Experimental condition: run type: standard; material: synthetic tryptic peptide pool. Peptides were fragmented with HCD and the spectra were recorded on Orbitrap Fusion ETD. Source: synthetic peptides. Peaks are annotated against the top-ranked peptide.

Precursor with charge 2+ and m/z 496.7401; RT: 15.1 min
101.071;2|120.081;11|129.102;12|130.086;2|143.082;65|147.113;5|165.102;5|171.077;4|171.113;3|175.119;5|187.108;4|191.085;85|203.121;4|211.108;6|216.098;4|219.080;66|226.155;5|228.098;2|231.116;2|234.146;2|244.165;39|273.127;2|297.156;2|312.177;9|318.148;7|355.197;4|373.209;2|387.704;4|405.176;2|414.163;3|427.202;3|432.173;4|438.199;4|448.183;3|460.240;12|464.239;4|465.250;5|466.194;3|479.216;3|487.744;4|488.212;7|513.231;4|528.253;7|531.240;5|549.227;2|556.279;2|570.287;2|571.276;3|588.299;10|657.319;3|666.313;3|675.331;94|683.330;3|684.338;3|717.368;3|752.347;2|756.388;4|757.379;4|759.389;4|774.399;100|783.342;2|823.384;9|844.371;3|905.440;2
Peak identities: y1 = 147.11; y2 = 244.17; y3 = 373.21; y4 = 460.24; y5 = 588.30; y6 = 675.33; y7 = 774.40; y7^2+ = 387.70; y8 = 905.44; b2 = 219.08; b3 = 318.15; b4 = 405.18; y1-H2O = 129.10; y1-NH3 = 130.09; y2-H2O = 226.16; y3-H2O = 355.20; y5-H2O = 570.29; y5-NH3 = 571.28; y6-H2O = 657.32; y7-H2O = 756.39; y7-NH3 = 757.38; a2 = 191.09; int. VS = 187.11; int. MV-CO = 203.12; int. SQ = 216.10; int. MV = 231.12; int. SQSE = 432.17; imm(Q) = 101.07
Call: SMVSQSEPK [almost certain, 99%]
PTMs: none
Chemical formula: C40H69N11O16S
Precursor mass error: +1.2 ppm
Explained intensity: 70%
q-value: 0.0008
Measured neutral mass: 991.466 Da
Order taken from the database: none